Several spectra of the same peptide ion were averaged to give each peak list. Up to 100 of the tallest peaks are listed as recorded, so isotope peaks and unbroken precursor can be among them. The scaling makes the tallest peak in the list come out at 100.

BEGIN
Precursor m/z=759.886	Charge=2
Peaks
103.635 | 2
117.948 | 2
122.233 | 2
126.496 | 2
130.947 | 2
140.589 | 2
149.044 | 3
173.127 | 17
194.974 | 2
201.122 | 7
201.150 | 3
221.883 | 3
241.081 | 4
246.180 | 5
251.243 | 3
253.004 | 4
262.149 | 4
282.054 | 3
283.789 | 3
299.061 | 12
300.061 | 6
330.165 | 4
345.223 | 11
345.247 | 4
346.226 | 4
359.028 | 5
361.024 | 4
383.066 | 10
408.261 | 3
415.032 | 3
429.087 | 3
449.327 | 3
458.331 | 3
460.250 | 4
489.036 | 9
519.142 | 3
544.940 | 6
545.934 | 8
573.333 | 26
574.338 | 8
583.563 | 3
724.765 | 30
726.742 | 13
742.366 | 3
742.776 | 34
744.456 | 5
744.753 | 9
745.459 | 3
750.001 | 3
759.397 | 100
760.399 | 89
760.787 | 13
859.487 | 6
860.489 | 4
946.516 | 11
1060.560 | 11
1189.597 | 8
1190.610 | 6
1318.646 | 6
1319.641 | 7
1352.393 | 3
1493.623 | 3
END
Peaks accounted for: y_2 at 246.180, y_3 at 345.247, y_4 at 458.331, y_7 at 744.456, y_8 at 859.487, y_9 at 946.516, y_10 at 1060.560, y_11 at 1189.597, y_12 at 1318.646, b_2 at 201.122, b_3 at 330.165, a_2 at 173.127, y_7 isotope at 745.459, y_8 isotope at 860.489, y_11 isotope at 1190.610, y_12 isotope at 1319.641
Possible identities:
1) SIEENSDANTLVVK: very high
PTMs: none
Formula: C63H107N17O26
Calculated monoisotopic mass: 1517.7573 Da
Taxon: Homo sapiens

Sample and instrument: The sample was obtained from Homo sapiens. Ion dissociation was performed by HCD.